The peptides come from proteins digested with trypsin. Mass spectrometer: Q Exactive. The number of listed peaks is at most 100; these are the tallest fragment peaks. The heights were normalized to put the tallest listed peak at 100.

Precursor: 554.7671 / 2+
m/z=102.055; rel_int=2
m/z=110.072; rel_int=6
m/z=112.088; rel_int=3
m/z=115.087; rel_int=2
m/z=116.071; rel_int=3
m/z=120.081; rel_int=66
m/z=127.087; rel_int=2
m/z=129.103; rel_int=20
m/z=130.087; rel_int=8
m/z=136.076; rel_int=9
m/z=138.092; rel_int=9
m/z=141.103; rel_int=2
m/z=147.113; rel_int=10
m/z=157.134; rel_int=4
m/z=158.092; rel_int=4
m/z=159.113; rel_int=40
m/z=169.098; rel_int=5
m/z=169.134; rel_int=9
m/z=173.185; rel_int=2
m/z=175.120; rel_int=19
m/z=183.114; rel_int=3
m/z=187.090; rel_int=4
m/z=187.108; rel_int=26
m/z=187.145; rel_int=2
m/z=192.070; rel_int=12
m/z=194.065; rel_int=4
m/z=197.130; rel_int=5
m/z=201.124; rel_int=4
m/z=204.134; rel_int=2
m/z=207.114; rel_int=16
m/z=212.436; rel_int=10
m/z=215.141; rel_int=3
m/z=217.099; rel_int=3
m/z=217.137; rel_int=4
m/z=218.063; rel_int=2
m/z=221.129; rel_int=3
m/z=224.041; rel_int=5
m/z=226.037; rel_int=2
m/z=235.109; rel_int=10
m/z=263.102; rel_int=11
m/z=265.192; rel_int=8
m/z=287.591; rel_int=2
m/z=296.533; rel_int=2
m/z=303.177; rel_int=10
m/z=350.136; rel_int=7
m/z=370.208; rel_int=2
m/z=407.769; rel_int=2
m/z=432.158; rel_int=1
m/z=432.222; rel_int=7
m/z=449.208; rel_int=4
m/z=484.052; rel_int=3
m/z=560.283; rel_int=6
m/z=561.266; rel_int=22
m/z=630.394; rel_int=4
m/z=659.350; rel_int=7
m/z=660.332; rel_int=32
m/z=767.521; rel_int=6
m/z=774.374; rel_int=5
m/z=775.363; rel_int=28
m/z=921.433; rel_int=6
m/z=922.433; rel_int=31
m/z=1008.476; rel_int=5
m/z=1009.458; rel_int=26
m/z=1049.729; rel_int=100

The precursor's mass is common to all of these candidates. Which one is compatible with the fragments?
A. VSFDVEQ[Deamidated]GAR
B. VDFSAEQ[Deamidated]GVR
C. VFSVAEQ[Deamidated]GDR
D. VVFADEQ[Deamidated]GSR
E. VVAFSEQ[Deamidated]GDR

VSFDVEQ[Deamidated]GAR, labeled A.

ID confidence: almost certain, 99%
Assigned peaks: 102.055 -> immonium E, 112.088 -> immonium R-17, 120.081 -> immonium F, 158.092 -> y1-17, 159.113 -> a2, 169.098 -> b2-18, 175.120 -> y1, 187.108 -> b2, 207.114 -> int SF-28, 217.099 -> int SF-18, 235.109 -> int SF, 263.102 -> int FD, 303.177 -> y3, 350.136 -> int SFD, 432.222 -> y4, 449.208 -> b4, 561.266 -> y5, 660.332 -> y6, 775.363 -> y7, 922.433 -> y8, 1009.458 -> y9